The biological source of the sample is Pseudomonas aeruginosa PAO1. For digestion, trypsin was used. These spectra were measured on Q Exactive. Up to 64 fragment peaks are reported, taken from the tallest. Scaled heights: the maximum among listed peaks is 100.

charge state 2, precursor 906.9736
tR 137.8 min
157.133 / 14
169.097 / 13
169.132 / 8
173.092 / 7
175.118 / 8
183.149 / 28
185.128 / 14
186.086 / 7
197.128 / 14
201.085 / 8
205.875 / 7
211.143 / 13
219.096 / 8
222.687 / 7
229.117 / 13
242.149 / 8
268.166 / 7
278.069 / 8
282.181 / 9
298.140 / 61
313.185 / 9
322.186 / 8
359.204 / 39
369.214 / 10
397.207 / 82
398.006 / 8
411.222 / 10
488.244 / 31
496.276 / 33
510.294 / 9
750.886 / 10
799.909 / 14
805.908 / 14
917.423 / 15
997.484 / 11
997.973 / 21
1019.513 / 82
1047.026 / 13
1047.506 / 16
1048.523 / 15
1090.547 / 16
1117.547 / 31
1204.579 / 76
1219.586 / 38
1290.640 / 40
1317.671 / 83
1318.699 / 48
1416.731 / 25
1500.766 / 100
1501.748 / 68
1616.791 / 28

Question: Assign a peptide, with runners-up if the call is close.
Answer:
1. VPAEVLSSLNSIDEPSR [secure, 99%]

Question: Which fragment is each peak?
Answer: 175.118 y1, 359.204 y3, 488.244 y4, 917.423 y8, 1117.547 y10, 1204.579 y11, 1317.671 y12, 1416.731 y13, 1616.791 y15, 197.128 b2, 268.166 b3, 397.207 b4, 496.276 b5, 799.909 y15-H2O++, 169.132 a2, 369.214 a4, 298.140 internal PAE, 510.294 internal PAEVL

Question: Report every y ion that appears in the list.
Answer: y1, y3, y4, y8, y10, y11, y12, y13 and y15.

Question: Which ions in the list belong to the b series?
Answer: b2, b3, b4 and b5.

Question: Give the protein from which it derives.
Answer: endopeptidase La (ALP65_100188, A0A3M5DGL2), residues 162 to 178; the same sequence is also encoded elsewhere (other genes: 2).

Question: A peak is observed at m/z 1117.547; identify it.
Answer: The ion observed at m/z 1117.547 is y10. It represents the last 10 residues (SLNSIDEPSR), charge 1+.